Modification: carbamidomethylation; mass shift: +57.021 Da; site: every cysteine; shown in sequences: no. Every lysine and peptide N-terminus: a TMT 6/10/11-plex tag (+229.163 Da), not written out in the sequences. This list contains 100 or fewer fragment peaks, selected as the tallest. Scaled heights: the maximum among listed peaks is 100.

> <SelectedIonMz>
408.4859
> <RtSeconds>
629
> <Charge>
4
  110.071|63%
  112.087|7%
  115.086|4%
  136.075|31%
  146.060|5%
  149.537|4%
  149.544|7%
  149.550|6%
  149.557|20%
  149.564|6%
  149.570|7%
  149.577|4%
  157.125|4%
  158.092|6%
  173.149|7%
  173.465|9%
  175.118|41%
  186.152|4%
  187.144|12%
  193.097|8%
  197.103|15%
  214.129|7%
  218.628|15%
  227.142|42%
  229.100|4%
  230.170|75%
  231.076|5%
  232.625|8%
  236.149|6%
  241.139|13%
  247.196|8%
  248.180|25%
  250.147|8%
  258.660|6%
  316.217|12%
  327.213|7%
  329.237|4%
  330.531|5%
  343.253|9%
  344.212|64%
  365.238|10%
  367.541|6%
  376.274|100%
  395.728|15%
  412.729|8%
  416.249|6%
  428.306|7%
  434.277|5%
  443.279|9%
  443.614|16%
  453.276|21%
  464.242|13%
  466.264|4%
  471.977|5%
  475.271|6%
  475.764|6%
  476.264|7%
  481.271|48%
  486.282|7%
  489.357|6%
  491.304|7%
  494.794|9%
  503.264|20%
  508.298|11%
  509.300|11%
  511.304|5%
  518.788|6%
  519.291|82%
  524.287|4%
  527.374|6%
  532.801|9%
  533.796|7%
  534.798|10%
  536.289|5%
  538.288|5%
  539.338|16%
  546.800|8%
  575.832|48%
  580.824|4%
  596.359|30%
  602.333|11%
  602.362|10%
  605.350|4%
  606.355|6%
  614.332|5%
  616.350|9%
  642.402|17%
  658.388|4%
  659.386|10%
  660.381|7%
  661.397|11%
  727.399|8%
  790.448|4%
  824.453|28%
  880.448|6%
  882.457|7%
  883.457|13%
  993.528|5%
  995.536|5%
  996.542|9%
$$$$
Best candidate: NHLGRPMGYK - near certain, 99%
PTMs: only the fixed ones
Bond coverage: 8 of 9
Organism: Chaetomium thermophilum
Stretches of unproven order: G4-R5
Fragment assignments: 110.071 imm H | 112.087 imm R-17 | 136.075 imm Y | 214.129 internal GR | 229.100 internal PM | 230.170 whole tag | 232.625 b(2)-17^2 | 241.139 b(2)^2 | 316.217 a(1) | 327.213 internal LGR | 344.212 b(1) | 376.274 y(1) | 395.728 b(5)-17^2 | 412.729 y(5)^2 | 453.276 a(2) | 464.242 b(2)-17 | 481.271 b(2) | 519.291 y(7)^2 | 538.288 b(8)-17^2 | 539.338 y(2) | 546.800 b(8)^2 | 575.832 y(8)^2 | 596.359 y(3) | 727.399 y(4) | 790.448 b(5)-17 | 824.453 y(5)
Apparently also in the isolation window: SGELPPVHR (3+, m/z 407.57): 175.118 y(1) | 503.264 b(3) | 508.298 y(4) | 605.350 y(5) | 616.350 b(4)

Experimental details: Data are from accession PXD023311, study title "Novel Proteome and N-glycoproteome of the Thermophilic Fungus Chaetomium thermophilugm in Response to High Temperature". The sample material stems from Thermochaetoides thermophila. Conditions of this sample: strain: CGMCC 3.17990; material: mycelium; medium: CCM medium; time: 3 days growth; temperature: 30, 50 and 55 °C mixed in one TMT set; fraction: 17. The protease here was trypsin. The peptide ions were fragmented by HCD; the mass spectrometer was Q Exactive Plus.